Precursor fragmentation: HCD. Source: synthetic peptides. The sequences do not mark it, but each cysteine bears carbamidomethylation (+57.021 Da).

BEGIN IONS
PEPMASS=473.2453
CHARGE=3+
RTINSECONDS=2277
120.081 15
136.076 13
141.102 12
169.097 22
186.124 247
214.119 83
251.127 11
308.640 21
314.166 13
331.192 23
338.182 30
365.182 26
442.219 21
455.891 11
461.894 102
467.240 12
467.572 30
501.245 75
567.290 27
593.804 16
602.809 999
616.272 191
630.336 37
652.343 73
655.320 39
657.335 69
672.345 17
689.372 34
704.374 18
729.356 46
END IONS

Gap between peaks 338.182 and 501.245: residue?
A gap of 163.063 fits tyrosine (Y), residue mass 163.063.

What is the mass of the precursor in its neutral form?
That works out to 1416.714 Da: (m/z − 1.00728) × 3.

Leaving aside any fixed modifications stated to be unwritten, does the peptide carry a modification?
No modification to report.

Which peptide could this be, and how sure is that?
NVARTFLDYYR
Conf.: confident, 99%

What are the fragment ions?
120.081 → immonium F
136.076 → immonium Y
186.124 → a2
214.119 → b2
251.127 → y3++
308.640 → y4++
338.182 → y2
365.182 → y5++
467.240 → precursor-H2O+++
467.572 → precursor-NH3+++
501.245 → y3
567.290 → y8++
593.804 → y9-H2O++
602.809 → y9++
616.272 → y4
652.343 → y10++
672.345 → b6-NH3
689.372 → b6
729.356 → y5